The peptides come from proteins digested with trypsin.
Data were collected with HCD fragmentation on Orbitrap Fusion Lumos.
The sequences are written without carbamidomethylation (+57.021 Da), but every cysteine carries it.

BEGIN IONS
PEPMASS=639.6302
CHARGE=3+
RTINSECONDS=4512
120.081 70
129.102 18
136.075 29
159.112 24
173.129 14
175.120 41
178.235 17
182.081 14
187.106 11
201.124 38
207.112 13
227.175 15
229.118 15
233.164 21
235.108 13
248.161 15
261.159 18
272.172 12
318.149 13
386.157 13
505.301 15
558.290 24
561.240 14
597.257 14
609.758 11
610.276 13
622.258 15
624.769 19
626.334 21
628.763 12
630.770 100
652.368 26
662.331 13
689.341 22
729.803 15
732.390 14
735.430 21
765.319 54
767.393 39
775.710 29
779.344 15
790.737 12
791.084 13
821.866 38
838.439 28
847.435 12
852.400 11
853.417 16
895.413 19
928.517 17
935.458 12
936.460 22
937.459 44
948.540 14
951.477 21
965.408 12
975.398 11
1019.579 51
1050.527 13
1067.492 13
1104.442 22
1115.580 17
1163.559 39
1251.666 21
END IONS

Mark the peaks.
y2+ = 248.16; y5+ = 505.30; y6+ = 652.37; y7+ = 767.39; y8+ = 838.44; b3+ = 318.15; b5+ = 561.24; b7+ = 779.34; b9+ = 965.41; y1-H2O+ = 129.10; y4-NH3++ = 201.12; y9-NH3+ = 935.46; imm F = 120.08

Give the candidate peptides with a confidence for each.
- M[+15.9949]GIQDAFADNADFSGLTK 0.99

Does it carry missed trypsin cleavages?
None were missed.

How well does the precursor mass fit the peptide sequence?
Theoretical m/z 639.6280; mass error +3.4 ppm.